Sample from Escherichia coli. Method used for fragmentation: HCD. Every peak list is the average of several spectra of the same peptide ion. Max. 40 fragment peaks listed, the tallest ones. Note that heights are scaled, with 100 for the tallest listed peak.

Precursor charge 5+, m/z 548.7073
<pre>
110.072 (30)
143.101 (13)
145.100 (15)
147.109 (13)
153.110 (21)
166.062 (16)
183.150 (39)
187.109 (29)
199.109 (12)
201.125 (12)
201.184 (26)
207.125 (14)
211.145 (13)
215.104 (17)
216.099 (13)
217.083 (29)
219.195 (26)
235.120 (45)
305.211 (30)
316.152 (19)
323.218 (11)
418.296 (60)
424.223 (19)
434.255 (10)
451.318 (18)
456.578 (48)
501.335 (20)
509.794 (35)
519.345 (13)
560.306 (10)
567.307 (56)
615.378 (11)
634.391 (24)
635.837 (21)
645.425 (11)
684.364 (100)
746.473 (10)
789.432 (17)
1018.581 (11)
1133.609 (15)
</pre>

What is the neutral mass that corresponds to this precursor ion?
Mass (neutral) 2738.500 Da, computed as (m/z − 1.00728) × 5.

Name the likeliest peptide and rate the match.
[iTRAQ8plex]-ITNITDVTPIPHN[Deamidated]GC[Carbamidomethyl]RPPK[iTRAQ8plex]
Estimated confidence: confident, 99%

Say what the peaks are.
- 451.318: y1+ +K[iTRAQ8plex]
- 645.425: y3+ +PP
- 323.218: y3++
- 1018.581: y6+ +GC[Carbamidomethyl]R
- 509.794: y6++
- 1133.609: y7+ +N[Deamidated]
- 567.307: y7++
- 635.837: y8++ +H
- 424.223: y8+++
- 684.364: y9++ +P
- 456.578: y9+++
- 789.432: y11++ +PI
- 560.306: y12+++ +T
- 418.296: b1+ +[iTRAQ8plex]-I
- 519.345: b2+ +T
- 746.473: b4+ +NI
- 501.335: b2-H2O+
- 615.378: b3-H2O+
- 183.150: internal PI-CO
- 187.109: internal DV-CO
- 199.109: internal TP
- 201.125: internal VT
- 207.125: internal PH-CO
- 211.145: internal PI
- 215.104: internal DV
- 216.099: internal TN
- 217.083: internal TD
- 235.120: internal PH
- 316.152: internal TDV
- 110.072: imm H
- 305.211: tag ion

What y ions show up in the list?
y1, y3, y6, y7, y8, y9, y11 and y12.